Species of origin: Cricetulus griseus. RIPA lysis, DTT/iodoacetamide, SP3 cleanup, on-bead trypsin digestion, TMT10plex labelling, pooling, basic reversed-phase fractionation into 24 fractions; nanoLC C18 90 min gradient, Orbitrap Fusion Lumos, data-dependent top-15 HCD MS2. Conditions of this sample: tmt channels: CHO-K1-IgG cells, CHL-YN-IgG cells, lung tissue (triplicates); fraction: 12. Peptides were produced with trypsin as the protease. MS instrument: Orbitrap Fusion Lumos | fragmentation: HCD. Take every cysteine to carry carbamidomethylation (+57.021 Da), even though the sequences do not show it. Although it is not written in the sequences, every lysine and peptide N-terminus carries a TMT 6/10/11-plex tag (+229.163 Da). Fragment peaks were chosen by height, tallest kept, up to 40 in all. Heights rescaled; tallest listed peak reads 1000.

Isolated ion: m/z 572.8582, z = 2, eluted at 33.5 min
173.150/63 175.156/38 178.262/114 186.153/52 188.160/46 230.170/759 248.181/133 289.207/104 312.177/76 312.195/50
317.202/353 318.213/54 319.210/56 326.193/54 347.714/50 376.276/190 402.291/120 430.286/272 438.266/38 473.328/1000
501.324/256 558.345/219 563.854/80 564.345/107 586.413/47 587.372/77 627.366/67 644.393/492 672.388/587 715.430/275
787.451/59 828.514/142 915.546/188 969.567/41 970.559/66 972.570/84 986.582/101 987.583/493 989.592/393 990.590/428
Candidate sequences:
* SLAGNPK (prob. 99%)
Chemical formula: C45[13C]8H91N11[15N]2O14
Theoretical neutral mass: 1143.7018 Da
Precursor error: +0.1 ppm
Intensity explained: 65%
Cleavages seen: 6 of 6
From protein: SH3 domain-binding glutamic acid-rich-like protein (Sh3bgrl3, G3I3D5)
Taxon: Cricetulus griseus
Order not fixed by the main ion series: none
Assignments:
tag ion	230.170
a1	289.207
b1	317.202
y1	376.276
a2	402.291
b2	430.286
y2	473.328
b3	501.324
b4	558.345
parent-H2O 2+	563.854
parent-NH3 2+	564.345
y3	587.372
y4-NH3	627.366
y4	644.393
b5	672.388
y5	715.430
y6	828.514